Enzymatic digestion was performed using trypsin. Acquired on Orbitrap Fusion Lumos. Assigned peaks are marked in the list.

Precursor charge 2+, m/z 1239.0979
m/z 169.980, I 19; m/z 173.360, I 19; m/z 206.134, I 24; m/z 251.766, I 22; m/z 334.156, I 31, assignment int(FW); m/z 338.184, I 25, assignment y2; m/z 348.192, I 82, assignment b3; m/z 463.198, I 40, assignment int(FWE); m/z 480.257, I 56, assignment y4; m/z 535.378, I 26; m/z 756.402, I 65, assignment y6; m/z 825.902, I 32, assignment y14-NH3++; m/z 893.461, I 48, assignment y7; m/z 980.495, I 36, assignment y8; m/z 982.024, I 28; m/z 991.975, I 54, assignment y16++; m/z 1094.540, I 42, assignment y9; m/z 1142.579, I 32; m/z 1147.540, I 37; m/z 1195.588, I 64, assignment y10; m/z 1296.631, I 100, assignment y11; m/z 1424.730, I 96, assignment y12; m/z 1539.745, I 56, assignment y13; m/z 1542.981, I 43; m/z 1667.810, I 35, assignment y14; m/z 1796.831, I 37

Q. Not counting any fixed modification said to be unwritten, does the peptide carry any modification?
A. No modifications to list.

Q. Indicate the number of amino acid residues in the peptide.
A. Its length is 20 residues.

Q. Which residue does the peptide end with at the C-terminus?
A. It is arginine (R).

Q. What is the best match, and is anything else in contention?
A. IAYFWEQDKTTNSHYLAAYR
Match confidence: 99%

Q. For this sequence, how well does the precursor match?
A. The calculated m/z comes out at 1239.0979, for an error of 0.0 ppm.

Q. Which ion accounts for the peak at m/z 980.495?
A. m/z 980.495 is identified as y8, representing the last 8 residues (SHYLAAYR), charge 1+.

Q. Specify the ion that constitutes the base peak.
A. m/z 1296.631 corresponds to y11, i.e. the last 11 residues (TTNSHYLAAYR), charge 1+.